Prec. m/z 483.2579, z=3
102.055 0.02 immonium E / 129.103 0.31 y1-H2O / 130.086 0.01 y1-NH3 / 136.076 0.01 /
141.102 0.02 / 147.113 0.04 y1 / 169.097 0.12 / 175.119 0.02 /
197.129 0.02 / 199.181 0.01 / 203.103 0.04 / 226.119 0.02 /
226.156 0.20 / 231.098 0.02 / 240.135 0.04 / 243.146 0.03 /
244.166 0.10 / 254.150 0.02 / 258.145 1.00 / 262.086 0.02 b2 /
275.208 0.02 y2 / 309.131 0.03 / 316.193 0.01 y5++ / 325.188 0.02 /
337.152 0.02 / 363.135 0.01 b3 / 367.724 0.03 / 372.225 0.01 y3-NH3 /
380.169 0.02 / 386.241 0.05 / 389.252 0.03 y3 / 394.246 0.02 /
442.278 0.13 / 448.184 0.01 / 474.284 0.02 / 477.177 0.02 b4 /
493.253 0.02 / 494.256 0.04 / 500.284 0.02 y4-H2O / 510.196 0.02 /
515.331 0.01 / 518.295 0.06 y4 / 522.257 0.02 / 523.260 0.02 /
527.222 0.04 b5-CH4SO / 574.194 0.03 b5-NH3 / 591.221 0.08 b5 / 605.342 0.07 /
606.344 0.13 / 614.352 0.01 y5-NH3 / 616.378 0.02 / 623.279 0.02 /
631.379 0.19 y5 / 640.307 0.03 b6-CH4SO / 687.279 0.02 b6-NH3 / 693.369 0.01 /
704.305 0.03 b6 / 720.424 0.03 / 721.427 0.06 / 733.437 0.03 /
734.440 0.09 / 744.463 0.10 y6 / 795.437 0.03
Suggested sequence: M[Oxidation]NTNNLLLENKK (confidence 99%)
Modified residues: oxidation on M1; Chemical formula: C60H106N18O21S; Calculated monoisotopic mass: 1446.7501 Da; Precursor mass error: +1.2 ppm; Share of listed intensity explained: 30%; Residues the ladder does not order: M1-N2

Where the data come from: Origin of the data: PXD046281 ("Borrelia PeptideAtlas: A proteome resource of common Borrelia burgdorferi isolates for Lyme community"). Source organism: Borreliella burgdorferi. Sample details: run type: fraction series; strain: B31-5A4; extract: total proteome, high pH reversed-phase fractionation; fraction: fraction 6.